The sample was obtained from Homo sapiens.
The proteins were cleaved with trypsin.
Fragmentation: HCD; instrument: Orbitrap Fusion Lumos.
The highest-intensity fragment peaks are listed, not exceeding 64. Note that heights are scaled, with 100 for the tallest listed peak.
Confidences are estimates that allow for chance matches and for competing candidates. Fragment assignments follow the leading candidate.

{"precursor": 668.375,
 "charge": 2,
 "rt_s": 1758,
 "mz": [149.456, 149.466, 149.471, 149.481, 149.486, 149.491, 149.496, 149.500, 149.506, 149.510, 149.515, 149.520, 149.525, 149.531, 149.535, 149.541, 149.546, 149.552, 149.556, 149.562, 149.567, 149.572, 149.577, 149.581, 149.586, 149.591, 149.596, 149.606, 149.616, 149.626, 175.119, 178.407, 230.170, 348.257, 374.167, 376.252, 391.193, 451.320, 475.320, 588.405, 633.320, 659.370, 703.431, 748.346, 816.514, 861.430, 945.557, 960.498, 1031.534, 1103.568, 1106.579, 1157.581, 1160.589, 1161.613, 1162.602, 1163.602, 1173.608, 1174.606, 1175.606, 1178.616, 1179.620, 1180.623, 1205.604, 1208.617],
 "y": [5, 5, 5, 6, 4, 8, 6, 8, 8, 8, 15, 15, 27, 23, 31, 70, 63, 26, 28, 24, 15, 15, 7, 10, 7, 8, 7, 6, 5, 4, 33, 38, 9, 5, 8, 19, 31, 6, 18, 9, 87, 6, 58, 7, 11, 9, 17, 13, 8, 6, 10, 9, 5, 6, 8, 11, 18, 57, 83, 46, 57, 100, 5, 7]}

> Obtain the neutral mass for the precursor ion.
M = (m/z − 1.00728) × 2 = 1334.735 Da.

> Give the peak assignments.
175.119 y1
348.257 a1
374.167 y3-NH3
376.252 b1
391.193 y3
475.320 b2
588.405 b3
633.320 y5
659.370 prec-H2O²⁺
703.431 b4
748.346 y6
816.514 b5
861.430 y7
945.557 b6
960.498 y8

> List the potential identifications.
* [TMTpro]-AVLDLESER (0.99)

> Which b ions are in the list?
b1, b2, b3, b4, b5 and b6.

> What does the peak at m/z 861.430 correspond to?
The signal at m/z 861.430 corresponds to y7, namely the last 7 residues (LDLESER), charge 1+.

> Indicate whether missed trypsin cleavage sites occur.
It has none.

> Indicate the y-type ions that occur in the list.
y1, y3, y5, y6, y7 and y8.